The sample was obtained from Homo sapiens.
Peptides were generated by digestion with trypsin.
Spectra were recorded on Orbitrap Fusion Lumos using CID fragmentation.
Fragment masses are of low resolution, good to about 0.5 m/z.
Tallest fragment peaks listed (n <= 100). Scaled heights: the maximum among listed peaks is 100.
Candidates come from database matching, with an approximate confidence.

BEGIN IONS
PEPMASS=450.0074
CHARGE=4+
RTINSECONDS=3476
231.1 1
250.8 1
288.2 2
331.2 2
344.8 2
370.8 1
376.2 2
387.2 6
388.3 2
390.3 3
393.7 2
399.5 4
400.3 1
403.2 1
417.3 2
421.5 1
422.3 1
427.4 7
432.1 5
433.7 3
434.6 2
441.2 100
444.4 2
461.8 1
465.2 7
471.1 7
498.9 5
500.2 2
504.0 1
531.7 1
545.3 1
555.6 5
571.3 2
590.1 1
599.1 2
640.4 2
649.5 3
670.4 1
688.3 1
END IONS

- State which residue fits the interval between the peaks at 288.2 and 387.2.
  For a gap of 99.0, the match is valine (V), with residue mass 99.1.

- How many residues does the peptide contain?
  The peptide is 14 residues long.

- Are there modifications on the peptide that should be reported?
  Yes. On the peptide: a TMT 6/10/11-plex tag on K3.

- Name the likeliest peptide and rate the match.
  HEK(tmt)EDGAISTIVLR
Confidence: 0.99
Close rivals: none

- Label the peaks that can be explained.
  y2 at 288.2, y6(2+) at 344.8, y3 at 387.2, y3 13C at 388.3, b7(2+) at 498.9, y4 at 500.2, b8(2+) at 555.6, b9(2+) at 599.1, b10(2+) at 649.5

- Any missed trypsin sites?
  The enzyme failed to cut after K3, giving a count of 1.